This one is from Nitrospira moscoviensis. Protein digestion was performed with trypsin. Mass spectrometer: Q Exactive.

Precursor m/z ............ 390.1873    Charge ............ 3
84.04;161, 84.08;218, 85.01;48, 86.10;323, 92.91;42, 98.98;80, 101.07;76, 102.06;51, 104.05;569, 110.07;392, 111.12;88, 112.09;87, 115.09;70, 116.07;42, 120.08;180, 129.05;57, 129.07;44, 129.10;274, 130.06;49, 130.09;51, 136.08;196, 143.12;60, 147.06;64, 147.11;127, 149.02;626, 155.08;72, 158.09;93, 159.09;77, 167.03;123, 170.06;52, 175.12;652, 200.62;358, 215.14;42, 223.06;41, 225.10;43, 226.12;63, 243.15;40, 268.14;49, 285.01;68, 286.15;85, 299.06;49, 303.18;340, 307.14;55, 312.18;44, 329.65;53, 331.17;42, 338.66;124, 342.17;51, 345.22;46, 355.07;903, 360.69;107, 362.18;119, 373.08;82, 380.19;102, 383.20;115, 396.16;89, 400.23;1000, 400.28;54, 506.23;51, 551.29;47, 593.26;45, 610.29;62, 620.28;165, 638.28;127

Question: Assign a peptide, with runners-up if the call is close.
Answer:
- ELHSGNMPGAR, very high

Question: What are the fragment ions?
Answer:
| m/z | ion |
|---|---|
| 175.12 | y1 |
| 303.18 | y3 |
| 400.23 | y4 |
| 200.62 | y4 2+ |
| 380.19 | b3 |
| 638.28 | b6 |
| 158.09 | y1-NH3 |
| 286.15 | y3-NH3 |
| 383.20 | y4-NH3 |
| 362.18 | b3-H2O |
| 506.23 | b5-H2O |
| 620.28 | b6-H2O |
| 102.06 | a1 |
| 215.14 | a2 |
| 610.29 | a6 |
| 101.07 | internal GA-CO |
| 129.07 | internal GA |
| 155.08 | internal PG |
| 225.10 | internal HS |
| 226.12 | internal PGA |
| 396.16 | internal HSGN |
| 84.04 | immonium E-H2O |
| 86.10 | immonium L/I |
| 104.05 | immonium M |
| 110.07 | immonium H |
| 112.09 | immonium R-NH3 |

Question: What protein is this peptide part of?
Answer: Cobalamin biosynthesis protein CobD (cobD, A0A0K2GBL2), residues 111 to 121.